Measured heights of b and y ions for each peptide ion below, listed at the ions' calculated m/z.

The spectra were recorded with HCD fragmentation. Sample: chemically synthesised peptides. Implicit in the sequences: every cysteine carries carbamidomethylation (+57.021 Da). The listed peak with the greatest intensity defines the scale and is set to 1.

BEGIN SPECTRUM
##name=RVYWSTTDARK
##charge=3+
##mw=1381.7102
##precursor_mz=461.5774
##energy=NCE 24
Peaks
147.113|0.050 "y1"
187.629|0.100 "y3(2+)"
245.143|0.050 "y4(2+)"
256.177|0.050 "b2"
295.666|0.280 "y5(2+)"
303.163|0.170 "b4(2+)"
346.190|0.370 "y6(2+)"
374.251|0.310 "y3"
389.706|0.230 "y7(2+)"
419.240|0.440 "b3"
482.746|0.040 "y8(2+)"
489.278|0.650 "y4"
590.326|1.000 "y5"
605.319|0.450 "b4"
618.810|0.130 "b10(2+)"
691.373|0.520 "y6"
692.352|0.520 "b5"
778.405|0.250 "y7"
793.399|0.170 "b6"
894.447|0.020 "b7"
1009.474|0.040 "b8"
END SPECTRUM

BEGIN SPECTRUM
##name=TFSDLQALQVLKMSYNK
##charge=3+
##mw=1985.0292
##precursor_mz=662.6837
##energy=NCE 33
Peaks
147.113|0.527 "y1"
249.123|0.927 "b2"
261.156|0.636 "y2"
336.155|0.055 "b3"
424.219|0.309 "y3"
451.182|0.091 "b4"
511.251|0.400 "y4"
555.802|0.073 "y9(2+)"
612.344|0.182 "y10(2+)"
642.292|0.545 "y5"
647.863|0.382 "y11(2+)"
711.892|0.364 "y12(2+)"
768.434|0.418 "y13(2+)"
770.387|0.527 "y6"
825.948|0.255 "y14(2+)"
869.464|1.000 "y15(2+)"
883.471|0.764 "y7"
982.539|0.582 "y8"
1110.598|0.563 "y9"
1223.682|0.473 "y10"
1294.719|0.491 "y11"
END SPECTRUM

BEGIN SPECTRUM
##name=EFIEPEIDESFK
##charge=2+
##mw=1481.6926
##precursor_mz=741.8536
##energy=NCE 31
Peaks
147.113|0.020 "y1"
277.118|0.410 "b2"
294.181|0.020 "y2"
381.213|0.070 "y3"
390.202|0.100 "b3"
482.735|0.260 "y8(2+)"
510.256|0.090 "y4"
519.245|0.030 "b4"
625.283|0.130 "y5"
738.367|0.120 "y6"
867.409|0.070 "y7"
964.462|1.000 "y8"
1093.505|0.210 "y9"
1206.589|0.110 "y10"
END SPECTRUM

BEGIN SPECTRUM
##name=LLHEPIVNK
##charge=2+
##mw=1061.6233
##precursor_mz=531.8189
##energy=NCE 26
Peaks
147.113|0.110 "y1"
227.175|0.050 "b2"
261.156|0.110 "y2"
360.224|0.040 "y3"
364.234|0.170 "b3"
418.735|1.000 "y7(2+)"
475.277|0.160 "y8(2+)"
493.277|0.170 "b4"
570.361|0.280 "y5"
590.330|0.020 "b5"
699.404|0.160 "y6"
703.414|0.070 "b6"
802.482|0.080 "b7"
836.462|0.230 "y7"
916.525|0.040 "b8"
949.547|0.010 "y8"
END SPECTRUM